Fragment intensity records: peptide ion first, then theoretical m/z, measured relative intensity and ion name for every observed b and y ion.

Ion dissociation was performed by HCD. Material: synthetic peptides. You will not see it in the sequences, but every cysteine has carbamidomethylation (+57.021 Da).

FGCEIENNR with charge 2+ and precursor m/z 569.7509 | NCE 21
175.119	4	y1
205.097	10	b2
289.162	8	y2
365.128	36	b3
403.205	22	y3
467.706	100	y7 2+
494.170	32	b4
496.217	18	y8 2+
532.247	77	y4
607.254	26	b5
645.331	56	y5
736.297	10	b6
774.374	52	y6
850.340	2	b7
934.405	15	y7
964.383	1	b8
991.426	23	y8

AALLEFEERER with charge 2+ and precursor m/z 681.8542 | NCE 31
143.081	18	b2
175.119	73	y1
256.166	100	b3
304.162	16	y2
369.250	18	b4
433.212	62	y6 2+
460.263	34	y3
497.733	10	y7 2+
498.292	10	b5
554.275	27	y8 2+
589.305	25	y4
610.817	50	y9 2+
645.361	5	b6
646.336	24	y10 2+
718.348	10	y5
774.403	2	b7
865.416	29	y6
994.459	29	y7
1059.547	10	b9
1107.543	15	y8
1188.589	30	b10

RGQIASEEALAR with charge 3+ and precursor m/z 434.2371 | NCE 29
171.598	3	b3 2+
175.119	18	y1
180.124	3	y3 2+
215.642	3	y4 2+
228.140	4	b4 2+
246.156	34	y2
263.658	11	b5 2+
307.174	8	b6 2+
342.188	75	b3
344.685	1	y6 2+
359.240	44	y3
371.696	1	b7 2+
388.201	1	y7 2+
430.277	80	y4
436.217	1	b8 2+
455.272	100	b4
526.310	52	b5
559.320	69	y5
613.342	21	b6
688.362	21	y6
742.384	21	b7
775.394	55	y7
846.432	6	y8
871.427	8	b8
942.464	3	b9

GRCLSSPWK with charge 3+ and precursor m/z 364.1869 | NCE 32
147.113	44	y1
187.584	9	b3 2+
214.130	62	b2
215.626	19	y3 2+
259.142	2	y4 2+
287.642	9	b5 2+
333.192	47	y2
359.200	16	y6 2+
374.160	100	b3
430.245	62	y3
487.245	17	b4
517.277	22	y4
574.277	10	b5
604.309	10	y5
661.309	2	b6

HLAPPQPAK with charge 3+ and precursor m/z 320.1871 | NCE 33
147.113	37	y1
158.105	5	y3 2+
218.150	38	y2
251.150	41	b2
315.203	44	y3
322.187	100	b3
419.240	27	b4
516.293	3	b5

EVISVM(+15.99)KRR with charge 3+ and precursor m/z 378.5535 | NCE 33
175.119	34	y1
229.118	6	b2
230.161	3	y3 2+
303.679	5	y4 2+
331.220	3	y2
353.213	13	y5 2+
396.729	100	y6 2+
453.271	48	y7 2+
459.315	3	y3
502.805	3	y8 2+
606.350	2	y4